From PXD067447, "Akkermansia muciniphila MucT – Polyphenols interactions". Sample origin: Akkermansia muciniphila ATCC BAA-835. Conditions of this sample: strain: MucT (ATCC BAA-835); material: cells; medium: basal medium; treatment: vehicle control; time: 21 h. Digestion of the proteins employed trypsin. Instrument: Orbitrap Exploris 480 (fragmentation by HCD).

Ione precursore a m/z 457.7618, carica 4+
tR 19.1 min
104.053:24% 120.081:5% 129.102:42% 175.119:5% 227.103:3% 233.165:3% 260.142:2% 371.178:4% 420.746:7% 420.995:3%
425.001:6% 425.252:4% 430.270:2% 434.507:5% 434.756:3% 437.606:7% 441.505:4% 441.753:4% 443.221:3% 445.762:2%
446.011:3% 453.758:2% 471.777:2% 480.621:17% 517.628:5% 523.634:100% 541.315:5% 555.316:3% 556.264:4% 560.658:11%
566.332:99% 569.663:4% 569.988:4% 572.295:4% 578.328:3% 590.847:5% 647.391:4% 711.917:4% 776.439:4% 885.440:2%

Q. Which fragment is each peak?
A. 175.119 -> y(1)+, 471.777 -> y(8)++, 437.606 -> y(11)+++, 480.621 -> y(12)+++, 523.634 -> y(13)+++, 566.332 -> y(14)+++, 425.001 -> y(14)++++, 260.142 -> b(2)+, 541.315 -> y(9)-NH3++, 590.847 -> y(10)-NH3++, 647.391 -> y(11)-NH3++, 711.917 -> y(12)-NH3++, 776.439 -> y(13)-NH3++, 371.178 -> b(3)-H2O+, 555.316 -> b(9)-H2O++, 104.053 -> immonium M, 425.252 -> y(14)++++ M+1

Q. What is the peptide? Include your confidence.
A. MKEEIVRIQRDALAR
Estimated probability: 99%